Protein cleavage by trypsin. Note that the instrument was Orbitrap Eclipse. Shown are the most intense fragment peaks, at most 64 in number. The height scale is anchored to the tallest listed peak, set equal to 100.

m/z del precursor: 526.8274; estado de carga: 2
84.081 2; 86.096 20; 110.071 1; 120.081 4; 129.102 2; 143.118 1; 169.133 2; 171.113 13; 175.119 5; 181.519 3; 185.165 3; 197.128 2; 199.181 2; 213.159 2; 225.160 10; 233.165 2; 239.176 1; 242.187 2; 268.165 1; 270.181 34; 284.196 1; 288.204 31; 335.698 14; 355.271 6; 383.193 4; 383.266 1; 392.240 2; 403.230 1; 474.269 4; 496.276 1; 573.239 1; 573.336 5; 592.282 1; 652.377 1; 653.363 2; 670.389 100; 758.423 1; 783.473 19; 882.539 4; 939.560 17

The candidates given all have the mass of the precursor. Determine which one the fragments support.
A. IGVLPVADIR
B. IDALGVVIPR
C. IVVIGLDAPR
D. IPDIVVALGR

Which one? A, IGVLPVADIR.

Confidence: firm, 99%
Annotated peaks: 175.119 = y1 | 288.204 = y2 | 403.230 = y3 | 474.269 = y4 | 573.336 = y5 | 670.389 = y6 | 335.698 = y6++ | 783.473 = y7 | 392.240 = y7++ | 882.539 = y8 | 939.560 = y9 | 171.113 = b2 | 270.181 = b3 | 383.266 = b4 | 652.377 = y6-H2O | 653.363 = y6-NH3 | 143.118 = a2 | 242.187 = a3 | 355.271 = a4 | 169.133 = int PV-CO | 185.165 = int VL-CO | 197.128 = int PV | 213.159 = int VL | 268.165 = int PVA | 383.193 = int PVAD | 496.276 = int PVADI | 86.096 = imm L/I